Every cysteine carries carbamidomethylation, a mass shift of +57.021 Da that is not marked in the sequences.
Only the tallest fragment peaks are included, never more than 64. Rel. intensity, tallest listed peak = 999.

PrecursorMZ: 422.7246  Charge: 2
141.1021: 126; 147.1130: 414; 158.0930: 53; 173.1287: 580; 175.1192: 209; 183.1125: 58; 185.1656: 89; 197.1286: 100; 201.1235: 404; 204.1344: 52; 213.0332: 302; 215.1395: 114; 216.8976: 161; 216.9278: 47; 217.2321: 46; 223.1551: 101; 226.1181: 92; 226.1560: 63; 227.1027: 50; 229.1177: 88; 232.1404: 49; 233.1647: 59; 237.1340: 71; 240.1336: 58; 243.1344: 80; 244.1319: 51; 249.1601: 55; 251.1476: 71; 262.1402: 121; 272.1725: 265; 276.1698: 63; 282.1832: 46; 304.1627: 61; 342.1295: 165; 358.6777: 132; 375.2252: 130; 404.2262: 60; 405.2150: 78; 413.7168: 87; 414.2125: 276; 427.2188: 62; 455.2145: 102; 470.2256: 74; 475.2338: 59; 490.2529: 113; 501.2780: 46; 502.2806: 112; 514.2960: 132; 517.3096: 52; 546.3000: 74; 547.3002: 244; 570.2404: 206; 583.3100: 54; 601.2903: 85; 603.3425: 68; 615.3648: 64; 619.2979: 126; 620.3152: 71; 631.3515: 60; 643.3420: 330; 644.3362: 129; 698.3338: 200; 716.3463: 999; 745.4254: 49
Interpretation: KPEDLDK (prob. 0.99)
Chemical formula: C36H61N9O14
Error: +1.0 ppm
Explained intensity: 40%
From protein: Glutathione S-transferase A1 (GSTA1, Q28035)
Protein positions: 37-43
Protein's organism: Bos taurus
Peptide ends: one end was not made by the enzyme
Order not shown by the fragments: none
What each peak is: y1 +K = 147.1130, y2 +D = 262.1402, y3 +L = 375.2252, y4 +D = 490.2529, y5 +E = 619.2979, y6 +P = 716.3463, y6++ = 358.6777, b2 +KP = 226.1560, b4 +ED = 470.2256, b5 +L = 583.3100, b6 +D = 698.3338, y2-H2O = 244.1319, y5-H2O = 601.2903, b4-NH3++ = 227.1027, precursor-H2O++ = 413.7168, precursor-NH3++ = 414.2125, int PED = 342.1295, int PEDL = 455.2145, int PEDLD = 570.2404

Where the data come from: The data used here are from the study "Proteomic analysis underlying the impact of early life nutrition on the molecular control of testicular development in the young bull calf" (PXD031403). The sample was sourced from Bos taurus. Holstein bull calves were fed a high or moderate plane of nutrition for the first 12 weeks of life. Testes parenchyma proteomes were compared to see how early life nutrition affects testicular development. Proteins were subjected to digestion with trypsin. Peptides were fragmented with HCD and the spectra were recorded on Q Exactive.